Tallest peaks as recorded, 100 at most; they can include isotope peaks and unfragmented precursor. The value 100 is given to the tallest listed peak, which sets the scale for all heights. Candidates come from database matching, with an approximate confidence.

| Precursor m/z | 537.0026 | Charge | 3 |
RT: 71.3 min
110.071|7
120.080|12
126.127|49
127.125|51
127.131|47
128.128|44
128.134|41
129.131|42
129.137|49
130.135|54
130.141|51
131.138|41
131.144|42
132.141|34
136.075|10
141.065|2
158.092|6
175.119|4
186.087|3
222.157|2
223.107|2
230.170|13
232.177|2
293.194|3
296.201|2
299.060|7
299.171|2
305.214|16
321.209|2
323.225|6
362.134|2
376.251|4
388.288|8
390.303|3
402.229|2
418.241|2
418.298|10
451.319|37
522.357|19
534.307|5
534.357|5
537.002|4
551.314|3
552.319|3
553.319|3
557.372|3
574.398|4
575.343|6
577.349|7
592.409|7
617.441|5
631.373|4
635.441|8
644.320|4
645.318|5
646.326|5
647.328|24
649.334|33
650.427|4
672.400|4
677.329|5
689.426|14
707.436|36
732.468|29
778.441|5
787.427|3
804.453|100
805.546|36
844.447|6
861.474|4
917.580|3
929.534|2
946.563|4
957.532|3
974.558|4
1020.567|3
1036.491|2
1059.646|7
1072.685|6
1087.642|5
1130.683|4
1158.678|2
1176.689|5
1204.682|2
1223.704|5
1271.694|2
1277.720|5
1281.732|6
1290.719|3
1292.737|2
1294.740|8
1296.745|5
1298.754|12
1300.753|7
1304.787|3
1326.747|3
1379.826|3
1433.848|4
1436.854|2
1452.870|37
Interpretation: QK[TMTpro]ENGLALK[TMTpro]
Est. probability: 50%
Runners-up: QK[TMTpro]ENGLLAK[TMTpro], probability 10%; none of these, probability 40%
These differ by one swap of neighbours.
Fragment assignments for the first candidate: 451.319 y1 +K[TMTpro], 635.441 y3 +AL, 805.546 y5 +GL, 804.453 b4, 861.474 b5 +G, 974.558 b6 +L, 1158.678 b8 +AL, 672.400 b3-H2O, 787.427 b4-NH3, 844.447 b5-NH3, 957.532 b6-NH3, 946.563 a6, 1130.683 a8, 537.002 precursor 3+, 305.214 intact tag, 126.127 reporter ion, 127.125 reporter ion, 127.131 reporter ion, 128.128 reporter ion, 128.134 reporter ion, 129.131 reporter ion, 129.137 reporter ion, 130.135 reporter ion, 130.141 reporter ion, 131.138 reporter ion, 131.144 reporter ion, 132.141 reporter ion

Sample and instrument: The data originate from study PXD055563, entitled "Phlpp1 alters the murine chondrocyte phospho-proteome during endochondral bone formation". This sample is of Mus musculus origin. Proteins were digested with trypsin. The measurements were made on Orbitrap Fusion Lumos.